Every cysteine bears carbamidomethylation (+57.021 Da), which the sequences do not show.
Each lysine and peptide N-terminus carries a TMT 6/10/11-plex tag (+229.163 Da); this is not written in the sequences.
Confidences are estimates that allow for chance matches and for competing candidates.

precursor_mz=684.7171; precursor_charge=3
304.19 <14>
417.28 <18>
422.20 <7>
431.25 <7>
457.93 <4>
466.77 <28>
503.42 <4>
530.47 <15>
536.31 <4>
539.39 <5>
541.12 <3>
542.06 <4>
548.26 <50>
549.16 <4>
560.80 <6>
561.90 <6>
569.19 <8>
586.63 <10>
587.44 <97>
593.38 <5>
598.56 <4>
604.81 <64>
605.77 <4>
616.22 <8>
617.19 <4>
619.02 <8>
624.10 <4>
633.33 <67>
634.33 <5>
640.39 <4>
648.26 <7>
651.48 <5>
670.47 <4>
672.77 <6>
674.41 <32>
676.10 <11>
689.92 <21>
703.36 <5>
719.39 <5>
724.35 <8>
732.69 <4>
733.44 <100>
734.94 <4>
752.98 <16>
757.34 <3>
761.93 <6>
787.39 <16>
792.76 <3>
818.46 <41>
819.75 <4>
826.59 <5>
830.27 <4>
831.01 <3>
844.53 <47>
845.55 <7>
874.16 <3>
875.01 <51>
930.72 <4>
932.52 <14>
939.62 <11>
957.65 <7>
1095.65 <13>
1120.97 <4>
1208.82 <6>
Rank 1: MAALSSAAYIGLSGLLER (99%)
PTMs: only the fixed ones; Chemical formula: C88[13C]4H155N22[15N]O27S; Monoisotopic mass: 2051.1288 Da; Backbone bonds with an ion: 11 of 17; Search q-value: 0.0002; Source protein: Uncharacterized protein (PAPYR_804, A0ABQ8UXD9); Protein's organism: Paratrimastix pyriformis; Precursor neutral mass: 2051.129 Da; Order not fixed by the main ion series: M1-A3, L4-S5, S6-A8, E17-R18
Assigned peaks:
304.19,y2
417.28,y3
466.77,b8 2+
503.42,b3
530.47,y4
548.26,b9 2+
560.80,y10 2+
587.44,y5
604.81,b10 2+
633.33,b11 2+
674.41,y6
689.92,b12 2+
703.36,b5
733.44,b13 2+
752.98,b14-H2O 2+
761.93,b14 2+
787.39,y7
818.46,b15 2+
826.59,y8-H2O
844.53,y8
845.55,y8 13C
875.01,b16 2+
932.52,b8
939.62,b17 2+ or y9-H2O
957.65,y9
1095.65,b9
1208.82,b10

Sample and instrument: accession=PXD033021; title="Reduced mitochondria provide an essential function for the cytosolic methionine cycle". The sample material stems from Paratrimastix pyriformis. Conditions of this sample: material: cells; tmt channels: differential centrifugation subcellular fractions (LOPIT). The digestion used trypsin. How were the spectra acquired? On Orbitrap Fusion, using CID. Low-resolution MS/MS; allow 0.5 m/z on fragment masses.